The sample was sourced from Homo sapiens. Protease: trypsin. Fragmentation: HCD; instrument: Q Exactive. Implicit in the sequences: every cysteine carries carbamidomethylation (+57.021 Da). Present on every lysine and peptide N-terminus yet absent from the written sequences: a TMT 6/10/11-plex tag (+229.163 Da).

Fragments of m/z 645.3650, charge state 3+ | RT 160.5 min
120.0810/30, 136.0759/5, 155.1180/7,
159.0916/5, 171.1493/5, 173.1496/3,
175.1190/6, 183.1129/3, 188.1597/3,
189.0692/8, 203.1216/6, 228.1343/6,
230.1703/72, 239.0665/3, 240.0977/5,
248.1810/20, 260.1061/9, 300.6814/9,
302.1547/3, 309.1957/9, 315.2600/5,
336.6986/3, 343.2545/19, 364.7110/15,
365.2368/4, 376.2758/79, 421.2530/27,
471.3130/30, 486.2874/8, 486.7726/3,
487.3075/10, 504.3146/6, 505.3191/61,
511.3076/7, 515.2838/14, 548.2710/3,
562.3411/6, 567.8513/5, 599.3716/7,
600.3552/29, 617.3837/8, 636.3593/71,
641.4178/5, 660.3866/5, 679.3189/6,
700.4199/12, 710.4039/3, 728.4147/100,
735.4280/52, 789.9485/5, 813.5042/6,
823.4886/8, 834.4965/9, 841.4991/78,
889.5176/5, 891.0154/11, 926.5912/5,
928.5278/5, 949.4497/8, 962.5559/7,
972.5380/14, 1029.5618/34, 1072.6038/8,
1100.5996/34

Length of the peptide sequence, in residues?
It contains 13 residues.

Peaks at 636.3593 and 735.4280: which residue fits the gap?
The spacing comes out at 99.0687. That corresponds to valine (V), residue mass 99.0684.

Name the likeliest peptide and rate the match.
LQEQLMGAVVMEK
How sure: 0.99

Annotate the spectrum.
728.41 is b4; 376.28 is y1; 841.50 is b5; 230.17 is intact tag; 636.36 is y3; 505.32 is y2; 735.43 is y4; 1029.56 is b7; 1100.60 is b8; 471.31 is b2; 600.36 is b3; 343.25 is b1; 972.54 is b6; 700.42 is a4; 487.31 is y2-H2O; 834.50 is y5; 260.11 is internal MGA; 1072.60 is a8; 189.07 is internal MG; 823.49 is b5-H2O; 962.56 is y7; 813.50 is a5; 228.13 is internal GAV; 315.26 is a1; 710.40 is b4-H2O; 302.15 is internal LMG

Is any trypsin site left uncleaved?
Missed sites: 0.

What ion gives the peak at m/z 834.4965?
m/z 834.4965 is labelled y5, which refers to the last 5 residues (VVMEK), charge 1+.

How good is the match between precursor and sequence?
Calculated m/z: 645.3667; error: -2.6 ppm.

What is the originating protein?
Vacuolar protein sorting-associated protein 4A (VPS4A, Q9UN37), residues 109 to 121.